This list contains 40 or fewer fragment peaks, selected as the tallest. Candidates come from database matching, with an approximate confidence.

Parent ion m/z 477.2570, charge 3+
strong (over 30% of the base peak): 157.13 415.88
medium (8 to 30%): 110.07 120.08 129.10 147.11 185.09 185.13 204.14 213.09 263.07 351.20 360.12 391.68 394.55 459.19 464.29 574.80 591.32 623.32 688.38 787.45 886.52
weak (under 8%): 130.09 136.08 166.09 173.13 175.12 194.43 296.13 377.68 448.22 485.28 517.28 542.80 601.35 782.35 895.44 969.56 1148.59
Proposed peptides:
* ALPDM(+15.99)VVSHLFGK (confident, 99%)
Precursor mass error: +3.9 ppm; Share of listed intensity explained: 86%; Observed mass: 1428.749 Da
Identified fragments: 110.07 imm. H | 120.08 imm. F | 129.10 y1-H2O | 130.09 y1-NH3 | 147.11 y1 | 157.13 a2 | 185.09 internal PD-CO | 185.13 b2 | 204.14 y2 | 213.09 internal PD | 263.07 internal DM(+15.99) | 351.20 y3 | 360.12 internal PDM(+15.99) | 415.88 y11^3 | 459.19 internal PDM(+15.99)V | 464.29 y4 | 485.28 y9-CH4SO^2 | 517.28 y9^2 | 542.80 y10-CH4SO^2 | 574.80 y10^2 | 591.32 y11-CH4SO^2 | 601.35 y5 | 623.32 y11^2 | 688.38 y6 | 787.45 y7 | 886.52 y8 | 969.56 y9-CH4SO | 1148.59 y10

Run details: The sample was taken from Homo sapiens. Recorded for this sample: material: saliva; clinical group: healthy; fraction: 3. Fragmentation technique: HCD.